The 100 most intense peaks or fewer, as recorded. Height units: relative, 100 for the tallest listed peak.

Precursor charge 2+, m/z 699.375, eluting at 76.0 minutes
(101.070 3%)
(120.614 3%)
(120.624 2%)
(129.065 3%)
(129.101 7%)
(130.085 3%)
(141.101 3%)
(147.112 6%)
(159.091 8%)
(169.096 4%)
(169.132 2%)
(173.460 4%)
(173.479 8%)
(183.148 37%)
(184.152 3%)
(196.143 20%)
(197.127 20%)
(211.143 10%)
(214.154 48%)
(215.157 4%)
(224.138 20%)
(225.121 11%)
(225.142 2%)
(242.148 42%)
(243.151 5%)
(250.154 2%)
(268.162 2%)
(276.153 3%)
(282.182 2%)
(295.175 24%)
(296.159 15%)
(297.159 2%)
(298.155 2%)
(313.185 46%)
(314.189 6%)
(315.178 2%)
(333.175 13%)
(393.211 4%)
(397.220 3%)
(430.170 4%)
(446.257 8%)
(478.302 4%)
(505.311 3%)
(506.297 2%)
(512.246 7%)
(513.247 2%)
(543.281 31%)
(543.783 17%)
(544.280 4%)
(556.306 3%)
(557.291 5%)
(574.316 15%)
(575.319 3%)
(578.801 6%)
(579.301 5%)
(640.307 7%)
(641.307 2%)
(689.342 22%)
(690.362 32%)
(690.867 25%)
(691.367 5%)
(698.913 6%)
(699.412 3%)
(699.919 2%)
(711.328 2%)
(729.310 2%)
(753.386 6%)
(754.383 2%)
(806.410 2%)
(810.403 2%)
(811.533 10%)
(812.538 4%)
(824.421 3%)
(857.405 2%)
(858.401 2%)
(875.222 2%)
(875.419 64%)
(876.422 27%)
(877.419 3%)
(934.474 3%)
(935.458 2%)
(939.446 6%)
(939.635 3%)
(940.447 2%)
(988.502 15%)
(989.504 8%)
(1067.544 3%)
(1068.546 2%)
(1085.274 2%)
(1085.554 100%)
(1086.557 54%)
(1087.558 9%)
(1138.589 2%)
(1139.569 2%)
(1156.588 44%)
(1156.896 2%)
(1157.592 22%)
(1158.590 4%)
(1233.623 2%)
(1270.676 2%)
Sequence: QLAPIWDQLGEK - near certain, 99%
Modified residues: none | Chemical formula: C64H100N16O19 | Monoisotopic mass: 1396.7351 Da | Intensity explained: 88% | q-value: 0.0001 | Neutral mass: 1396.735 Da
Fragment annotation:
ion	m/z
y1	147.112
y2	276.153
y3	333.175
y4	446.257
y5	574.316
y6	689.342
y7	875.419
y8	988.502
y9	1085.554
y9²⁺	543.281
y10	1156.588
y10²⁺	578.801
b2	242.148
b3	313.185
b7	824.421
y1-H2O	129.101
y1-NH3	130.085
y5-H2O	556.306
y5-NH3	557.291
y7-H2O	857.405
y9-H2O	1067.544
y10-H2O	1138.589
y10-NH3	1139.569
b2-H2O	224.138
b2-NH3	225.121
b3-H2O	295.175
b3-NH3	296.159
b4-NH3	393.211
b5-H2O	505.311
b5-NH3	506.297
b7-H2O	806.410
b8-H2O	934.474
b8-NH3	935.458
b11-H2O	1233.623
a1	101.070
a2	214.154
precursor-H2O²⁺	690.362
int AP-CO	141.101
int AP	169.096
int PI-CO	183.148
int PI	211.143
int LAP	282.182
int PIW	397.220
int WDQ	430.170
int PIWD	512.246
int PIWDQ	640.307
int PIWDQL	753.386
imm(W)	159.091
int PI-CO isotope	184.152
a2 isotope	215.157
b2-H2O isotope	225.142
b2 isotope	243.151
b3 isotope	314.189
int PIWD isotope	513.247
y9²⁺ isotope	543.783
y9²⁺ 2nd isotope	544.280
y5 isotope	575.319
y10²⁺ isotope	579.301
int PIWDQ isotope	641.307
precursor-H2O²⁺ isotope	690.867
precursor-H2O²⁺ 2nd isotope	691.367
int PIWDQL isotope	754.383
y7-H2O isotope	858.401
y7 isotope	876.422
y7 2nd isotope	877.419
y8 isotope	989.504
y9-H2O isotope	1068.546
y9 isotope	1086.557
y9 2nd isotope	1087.558
y10 isotope	1157.592
y10 2nd isotope	1158.590

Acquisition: Origin (species): Labeo rohita. Sample details: material: intestine tissue; treatment: vehicle (PBS injection); time: 48 hours post infection. Digested with trypsin. Recorded with HCD fragmentation (instrument: Orbitrap Fusion).